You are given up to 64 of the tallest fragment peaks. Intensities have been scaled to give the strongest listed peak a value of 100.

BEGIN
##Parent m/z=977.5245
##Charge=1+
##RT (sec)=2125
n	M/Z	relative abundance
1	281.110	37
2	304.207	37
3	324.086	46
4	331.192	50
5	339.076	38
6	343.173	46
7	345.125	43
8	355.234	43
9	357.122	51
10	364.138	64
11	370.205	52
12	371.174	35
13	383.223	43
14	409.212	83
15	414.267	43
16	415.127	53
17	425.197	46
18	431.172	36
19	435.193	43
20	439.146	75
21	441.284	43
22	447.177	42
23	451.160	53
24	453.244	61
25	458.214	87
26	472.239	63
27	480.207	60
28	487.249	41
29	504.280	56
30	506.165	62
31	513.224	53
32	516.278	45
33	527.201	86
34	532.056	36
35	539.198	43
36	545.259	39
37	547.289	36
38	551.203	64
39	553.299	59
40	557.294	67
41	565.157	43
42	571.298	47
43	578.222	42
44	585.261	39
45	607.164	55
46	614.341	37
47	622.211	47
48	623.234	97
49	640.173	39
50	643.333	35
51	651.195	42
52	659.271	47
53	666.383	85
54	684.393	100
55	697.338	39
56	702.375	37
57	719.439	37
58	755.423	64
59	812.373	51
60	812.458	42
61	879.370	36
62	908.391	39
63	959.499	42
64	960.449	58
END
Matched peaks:
ion	m/z
b6	684.393
b4	458.214
b6-H2O	666.383
b7	755.423
b5-H2O	553.299
b5	571.298
parent-H2O	959.499
b8	812.458
y7	719.439
Likeliest peptide: EEAKLLAGF
Match confidence: medium, 65%
Runners-up: SGVVDLLQF, very low, 30%
Measured neutral mass: 976.517 Da

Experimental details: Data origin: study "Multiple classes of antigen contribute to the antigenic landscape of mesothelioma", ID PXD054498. The biological source of the sample is Homo sapiens. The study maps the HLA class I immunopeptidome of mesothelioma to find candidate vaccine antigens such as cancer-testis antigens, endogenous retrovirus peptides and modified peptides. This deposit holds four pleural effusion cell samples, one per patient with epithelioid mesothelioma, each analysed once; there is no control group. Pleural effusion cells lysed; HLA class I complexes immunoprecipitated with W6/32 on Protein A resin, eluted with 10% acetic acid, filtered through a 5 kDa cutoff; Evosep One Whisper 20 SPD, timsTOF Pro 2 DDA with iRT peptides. Protease treatment was omitted before the peptides were measured. Spectra from Bruker Daltonics timsTOF series.